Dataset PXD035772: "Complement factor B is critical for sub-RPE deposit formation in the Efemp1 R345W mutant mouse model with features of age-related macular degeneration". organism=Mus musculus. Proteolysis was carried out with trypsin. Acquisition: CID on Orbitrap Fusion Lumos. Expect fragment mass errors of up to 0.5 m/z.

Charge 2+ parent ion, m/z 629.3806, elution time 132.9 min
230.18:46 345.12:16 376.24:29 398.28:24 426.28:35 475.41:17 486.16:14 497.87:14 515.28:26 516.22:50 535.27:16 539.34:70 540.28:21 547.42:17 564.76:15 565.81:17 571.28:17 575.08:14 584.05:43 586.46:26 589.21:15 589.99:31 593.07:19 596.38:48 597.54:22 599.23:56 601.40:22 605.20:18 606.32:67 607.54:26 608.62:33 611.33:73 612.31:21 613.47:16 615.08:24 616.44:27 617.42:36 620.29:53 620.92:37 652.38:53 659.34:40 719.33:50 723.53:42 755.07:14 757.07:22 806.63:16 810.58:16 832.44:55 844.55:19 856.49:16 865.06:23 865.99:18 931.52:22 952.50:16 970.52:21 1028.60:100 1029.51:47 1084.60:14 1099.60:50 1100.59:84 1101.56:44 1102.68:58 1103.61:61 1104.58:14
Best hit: [TMT6plex]-PVIIASC[Carbamidomethyl]LR (confident)
Molecular formula: C53[13C]4H101N14[15N]O14S
Error: -0.9 ppm
Matched intensity: 28%
Backbone bonds with an ion: 7 of 8
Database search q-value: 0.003
Precursor neutral mass: 1256.747 Da
Order not shown by the fragments: L8-R9
Ions assigned: 398.28 [a2], 426.28 [b2], 535.27 [y4], 539.34 [b3], 540.28 [b3 M+1], 589.21 [y5-NH3], 606.32 [y5], 620.29 [p-H2O(2+)], 652.38 [b4], 719.33 [y6], 723.53 [b5], 810.58 [b6], 832.44 [y7], 931.52 [y8], 952.50 [b7-H2O], 970.52 [b7]